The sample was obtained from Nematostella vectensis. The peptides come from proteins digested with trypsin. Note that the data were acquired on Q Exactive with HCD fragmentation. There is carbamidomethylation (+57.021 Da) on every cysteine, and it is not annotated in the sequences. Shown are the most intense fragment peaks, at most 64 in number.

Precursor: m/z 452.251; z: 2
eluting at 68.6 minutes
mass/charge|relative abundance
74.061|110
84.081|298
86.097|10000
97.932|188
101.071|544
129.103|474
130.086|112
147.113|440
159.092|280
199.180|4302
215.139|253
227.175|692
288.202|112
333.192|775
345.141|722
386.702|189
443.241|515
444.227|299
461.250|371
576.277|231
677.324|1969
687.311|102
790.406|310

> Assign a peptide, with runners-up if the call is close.
LLTDQWK
Probability correct: 99%
Alternatives: none

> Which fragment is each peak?
| m/z | ion |
|---|---|
| 74.061 | imm(T) |
| 84.081 | imm(K-17) |
| 86.097 | imm(L/I) |
| 101.071 | imm(Q) |
| 129.103 | y1-18 |
| 130.086 | y1-17 |
| 147.113 | y1 |
| 159.092 | imm(W) |
| 199.180 | a2 |
| 215.139 | int LT |
| 227.175 | b2 |
| 333.192 | y2 |
| 345.141 | int TDQ |
| 386.702 | y6-18(2+) |
| 443.241 | y3-18 |
| 444.227 | y3-17 |
| 461.250 | y3 |
| 576.277 | y4 |
| 677.324 | y5 |
| 790.406 | y6 |

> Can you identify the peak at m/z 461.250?
The peak at m/z 461.250 is assigned to y3, which represents the last 3 residues (QWK), charge 1+.

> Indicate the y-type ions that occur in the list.
y1, y2, y3, y4, y5 and y6.

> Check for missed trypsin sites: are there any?
None were missed.